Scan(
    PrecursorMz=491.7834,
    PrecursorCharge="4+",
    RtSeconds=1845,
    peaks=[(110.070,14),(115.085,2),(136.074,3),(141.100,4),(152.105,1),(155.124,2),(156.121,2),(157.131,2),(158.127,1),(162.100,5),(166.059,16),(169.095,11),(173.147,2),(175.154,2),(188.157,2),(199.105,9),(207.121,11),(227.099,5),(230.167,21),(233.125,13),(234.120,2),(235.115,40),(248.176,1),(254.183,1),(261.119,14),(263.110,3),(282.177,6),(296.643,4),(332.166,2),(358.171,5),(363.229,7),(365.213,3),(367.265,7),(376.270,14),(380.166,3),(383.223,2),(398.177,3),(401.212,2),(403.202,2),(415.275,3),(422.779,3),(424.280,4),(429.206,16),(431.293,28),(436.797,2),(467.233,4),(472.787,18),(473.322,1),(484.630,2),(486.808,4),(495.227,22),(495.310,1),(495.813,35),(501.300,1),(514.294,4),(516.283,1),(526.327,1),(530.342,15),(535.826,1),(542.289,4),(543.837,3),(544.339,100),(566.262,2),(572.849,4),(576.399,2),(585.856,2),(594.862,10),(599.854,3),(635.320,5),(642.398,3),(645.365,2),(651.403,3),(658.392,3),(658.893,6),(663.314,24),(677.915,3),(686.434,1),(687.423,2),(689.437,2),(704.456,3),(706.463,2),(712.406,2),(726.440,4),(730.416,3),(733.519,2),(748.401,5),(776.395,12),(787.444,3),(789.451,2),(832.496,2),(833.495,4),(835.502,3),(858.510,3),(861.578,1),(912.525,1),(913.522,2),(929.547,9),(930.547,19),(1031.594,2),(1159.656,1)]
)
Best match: PHPYPALTPEQK(+229.16)K(+229.16)
Assignment confidence: 0.99
Also possible: n/a
Modifications: a TMT 6/10/11-plex tag on K12 and a TMT 6/10/11-plex tag on K13 | Error: -12.8 ppm | Intensity explained: 71% | Bonds covered: 11 of 12 | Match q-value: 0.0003 | Observed mass: 1963.104 Da
Matched peaks: imm H at 110.07, imm Y at 136.07, internal PA-CO at 141.10, internal PA at 169.10, internal TP at 199.11, a2 at 207.12, internal PE at 227.10, cleaved tag at 230.17, internal PY-CO at 233.13, b2 at 235.12, internal PY at 261.12, internal PAL at 282.18, b5++ at 296.64, b3 at 332.17, internal PYP at 358.17, y5+++ at 363.23, y2++ at 367.27, y1 at 376.27, internal PALT at 383.22, internal HPY at 398.18, y3-NH3++ at 422.78, internal PYPA at 429.21, y3++ at 431.29, a4 at 467.23, y4-H2O++ at 486.81, b4 at 495.23, y4++ at 495.81, y5-NH3++ at 535.83, internal PYPAL at 542.29, y5++ at 544.34, y6-H2O++ at 585.86, y6++ at 594.86, a6 at 635.32, y7-H2O++ at 642.40, y7++ at 651.40, b6 at 663.31, y8-H2O++ at 677.92, internal PEQK(+229.16) at 712.41, y9-H2O++ at 726.44, y2 at 733.52, a7 at 748.40, b7 at 776.40, y3 at 861.58

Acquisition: Organism(s): Mus musculus. Sample details: run type: fraction series; material: striatum; mixed conditions: vehicle + L-dopa and sitagliptin + L-dopa; fraction: fraction 01. Enzymatic digestion was performed using trypsin. Spectra from Orbitrap Exploris 240, fragmentation method HCD.